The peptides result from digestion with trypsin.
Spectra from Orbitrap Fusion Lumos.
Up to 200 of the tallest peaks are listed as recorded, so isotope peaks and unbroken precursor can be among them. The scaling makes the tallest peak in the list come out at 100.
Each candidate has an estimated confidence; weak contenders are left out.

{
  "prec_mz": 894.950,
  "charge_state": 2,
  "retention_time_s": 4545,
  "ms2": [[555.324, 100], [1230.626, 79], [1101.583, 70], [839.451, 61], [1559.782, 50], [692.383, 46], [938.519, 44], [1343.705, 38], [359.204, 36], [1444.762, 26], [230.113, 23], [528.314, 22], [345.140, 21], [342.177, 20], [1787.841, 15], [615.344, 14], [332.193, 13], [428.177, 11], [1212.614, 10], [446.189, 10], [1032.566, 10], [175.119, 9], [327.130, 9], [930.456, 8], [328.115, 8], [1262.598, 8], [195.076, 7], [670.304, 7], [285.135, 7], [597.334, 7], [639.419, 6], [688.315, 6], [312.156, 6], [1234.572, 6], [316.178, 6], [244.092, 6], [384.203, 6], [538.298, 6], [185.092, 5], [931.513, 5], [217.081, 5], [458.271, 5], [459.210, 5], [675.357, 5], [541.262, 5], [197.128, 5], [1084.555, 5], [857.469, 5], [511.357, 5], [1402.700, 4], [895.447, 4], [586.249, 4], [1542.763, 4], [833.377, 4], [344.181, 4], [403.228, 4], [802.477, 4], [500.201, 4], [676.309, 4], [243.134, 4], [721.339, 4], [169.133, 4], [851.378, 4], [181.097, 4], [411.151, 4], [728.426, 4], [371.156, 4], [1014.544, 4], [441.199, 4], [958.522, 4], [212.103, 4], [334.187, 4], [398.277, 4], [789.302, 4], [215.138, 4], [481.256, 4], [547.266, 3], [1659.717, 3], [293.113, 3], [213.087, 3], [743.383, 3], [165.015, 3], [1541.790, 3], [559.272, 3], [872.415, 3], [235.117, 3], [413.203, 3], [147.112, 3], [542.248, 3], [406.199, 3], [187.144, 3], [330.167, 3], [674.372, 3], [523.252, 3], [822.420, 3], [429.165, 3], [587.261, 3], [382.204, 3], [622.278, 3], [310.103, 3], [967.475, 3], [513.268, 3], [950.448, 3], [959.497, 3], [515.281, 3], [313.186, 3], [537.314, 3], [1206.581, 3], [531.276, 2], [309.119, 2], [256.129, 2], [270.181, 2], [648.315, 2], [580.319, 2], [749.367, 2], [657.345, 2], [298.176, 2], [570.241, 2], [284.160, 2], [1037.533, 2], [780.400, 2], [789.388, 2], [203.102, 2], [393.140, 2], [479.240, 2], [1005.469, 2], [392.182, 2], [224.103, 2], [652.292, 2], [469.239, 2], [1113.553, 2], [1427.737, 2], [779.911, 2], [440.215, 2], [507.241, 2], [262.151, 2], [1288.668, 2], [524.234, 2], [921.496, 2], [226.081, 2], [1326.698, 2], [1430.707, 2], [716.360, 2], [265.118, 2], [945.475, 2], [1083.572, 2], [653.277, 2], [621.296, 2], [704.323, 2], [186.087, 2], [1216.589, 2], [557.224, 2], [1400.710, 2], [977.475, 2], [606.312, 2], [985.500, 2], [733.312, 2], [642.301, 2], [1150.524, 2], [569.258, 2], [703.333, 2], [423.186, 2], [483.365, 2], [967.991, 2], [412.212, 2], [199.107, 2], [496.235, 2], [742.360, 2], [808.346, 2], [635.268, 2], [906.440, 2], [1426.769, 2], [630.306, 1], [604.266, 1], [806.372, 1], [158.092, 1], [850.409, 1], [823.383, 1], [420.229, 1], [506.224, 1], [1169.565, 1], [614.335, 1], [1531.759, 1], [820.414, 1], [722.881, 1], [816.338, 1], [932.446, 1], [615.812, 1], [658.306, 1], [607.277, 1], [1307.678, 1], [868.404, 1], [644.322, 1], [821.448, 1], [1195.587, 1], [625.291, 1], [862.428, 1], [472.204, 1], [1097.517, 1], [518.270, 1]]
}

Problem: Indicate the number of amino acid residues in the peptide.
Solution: Number of residues: 15.

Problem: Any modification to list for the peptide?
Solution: Nope.

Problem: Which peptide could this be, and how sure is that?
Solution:
1. TQDTLEYVFHPVPSR (almost certain)

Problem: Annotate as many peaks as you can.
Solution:
175.119,y1 +R
262.151,y2 +S
359.204,y3 +P
458.271,y4 +V
555.324,y5 +P
692.383,y6 +H
839.451,y7 +F
420.229,y7++
938.519,y8 +V
1101.583,y9 +Y
1230.626,y10 +E
615.812,y10++
1343.705,y11 +L
1444.762,y12 +T
722.881,y12++
1559.782,y13 +D
780.400,y13++
230.113,b2 +TQ
345.140,b3 +D
446.189,b4 +T
559.272,b5 +L
688.315,b6 +E
851.378,b7 +Y
950.448,b8 +V
1097.517,b9 +F
1234.572,b10 +H
158.092,y1-NH3
342.177,y3-NH3
537.314,y5-H2O
538.298,y5-NH3
674.372,y6-H2O
675.357,y6-NH3
821.448,y7-H2O
822.420,y7-NH3
921.496,y8-NH3
1083.572,y9-H2O
1084.555,y9-NH3
1212.614,y10-H2O
1427.737,y12-NH3
1542.763,y13-NH3
212.103,b2-H2O
213.087,b2-NH3
327.130,b3-H2O
328.115,b3-NH3
428.177,b4-H2O
429.165,b4-NH3
541.262,b5-H2O
542.248,b5-NH3
670.304,b6-H2O
531.276,a5
823.383,a7
1206.581,a10
169.133,int PV-CO
185.092,int PS
187.144,int TL-CO
197.128,int PV
215.138,int TL
217.081,int DT
235.117,int HP
243.134,int LE
244.092,int QD
265.118,int EY-CO
284.160,int VPS
285.135,int FH
293.113,int EY
312.156,int DTL-H2O
330.167,int DTL
334.187,int HPV
344.181,int TLE
384.203,int VFH
392.182,int EYV
406.199,int LEY
459.210,int DTLE
481.256,int VFHP
507.241,int TLEY
547.266,int YVFH

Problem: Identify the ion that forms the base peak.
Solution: m/z 555.324, ion y5, the last 5 residues (PVPSR), charge 1+.

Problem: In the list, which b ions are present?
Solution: b2, b3, b4, b5, b6, b7, b8, b9 and b10.

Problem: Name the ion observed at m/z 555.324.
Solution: The peak at m/z 555.324 is assigned to y5, which represents the last 5 residues (PVPSR), charge 1+.